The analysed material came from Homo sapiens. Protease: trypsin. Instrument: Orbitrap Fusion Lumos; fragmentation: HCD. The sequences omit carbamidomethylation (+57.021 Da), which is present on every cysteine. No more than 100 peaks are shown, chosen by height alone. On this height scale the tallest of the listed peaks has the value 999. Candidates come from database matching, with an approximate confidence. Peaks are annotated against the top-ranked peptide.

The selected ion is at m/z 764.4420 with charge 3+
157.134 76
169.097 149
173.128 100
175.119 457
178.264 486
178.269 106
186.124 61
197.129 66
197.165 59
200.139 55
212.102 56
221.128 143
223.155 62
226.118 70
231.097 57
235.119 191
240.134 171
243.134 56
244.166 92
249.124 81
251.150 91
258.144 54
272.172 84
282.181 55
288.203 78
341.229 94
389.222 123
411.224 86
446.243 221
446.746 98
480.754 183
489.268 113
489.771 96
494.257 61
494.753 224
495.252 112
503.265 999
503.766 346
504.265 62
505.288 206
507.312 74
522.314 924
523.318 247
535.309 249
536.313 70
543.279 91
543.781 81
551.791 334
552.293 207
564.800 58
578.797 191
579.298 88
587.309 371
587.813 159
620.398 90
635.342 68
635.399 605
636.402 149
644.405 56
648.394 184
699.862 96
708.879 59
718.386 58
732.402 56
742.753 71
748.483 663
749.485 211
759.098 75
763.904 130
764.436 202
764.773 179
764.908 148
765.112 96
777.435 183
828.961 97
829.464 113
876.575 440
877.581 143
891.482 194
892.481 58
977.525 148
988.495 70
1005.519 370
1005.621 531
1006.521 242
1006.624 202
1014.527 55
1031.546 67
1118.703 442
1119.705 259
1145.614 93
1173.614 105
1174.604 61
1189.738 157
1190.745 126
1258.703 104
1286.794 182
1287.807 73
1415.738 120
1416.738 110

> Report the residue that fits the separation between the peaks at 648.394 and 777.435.
The gap comes to 129.041. The residue that fits is glutamate (E), residue mass 129.043.

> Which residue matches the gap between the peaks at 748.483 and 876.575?
Difference 128.092, in line with lysine (K) (residue mass 128.095).

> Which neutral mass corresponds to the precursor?
2290.304 Da, calculated as (m/z − 1.00728) × 3.

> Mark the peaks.
a2 at 157.134, int PA at 169.097, y1 at 175.119, int NP at 212.102, int HL-CO at 223.155, int PH at 235.119, int EK-H2O at 240.134, int LE at 243.134, int HL at 251.150, int EK at 258.144, int PAL at 282.181, y2 at 288.203, b3 at 341.229, b7^2 at 389.222, int PALE at 411.224, b8^2 at 446.243, b8^2+i at 446.746, b9-H2O^2 at 494.257, b9-NH3^2 at 494.753, b9-NH3^2+i at 495.252, b9^2 at 503.265, b9^2+i at 503.766, b9^2+2i at 504.265, y4-NH3 at 505.288, a5 at 507.312, y4 at 522.314, y4+i at 523.318, b5 at 535.309, b5+i at 536.313, b10-NH3^2 at 543.279, b10-NH3^2+i at 543.781, b10^2 at 551.791, b10^2+i at 552.293, b11-NH3^2 at 578.797, b11-NH3^2+i at 579.298, b11^2 at 587.309, b11^2+i at 587.813, a6 at 620.398, b12-NH3^2 at 635.342, y5 at 635.399, y5+i at 636.402, b6 at 648.394, b13-NH3^2 at 699.862, y6 at 748.483, y6+i at 749.485, prec^3 at 764.436, prec^3+i at 764.773, prec^3+2i at 765.112, b7 at 777.435, b15^2 at 828.961, b15^2+i at 829.464, y7 at 876.575, y7+i at 877.581, b8 at 891.482, b8+i at 892.481, a9 at 977.525, b9-NH3 at 988.495, b9 at 1005.519, y8 at 1005.621, b9+i at 1006.521, y8+i at 1006.624, y9 at 1118.703, y9+i at 1119.705, a11 at 1145.614, b11 at 1173.614, y10 at 1189.738, y10+i at 1190.745, y11 at 1286.794, y11+i at 1287.807, b13 at 1415.738, b13+i at 1416.738

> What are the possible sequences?
1. AIRGHLENNPALEKLLPHIR	99%

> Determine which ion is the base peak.
The signal at m/z 503.265 corresponds to b9^2, namely the first 9 residues (AIRGHLENN), charge 2+.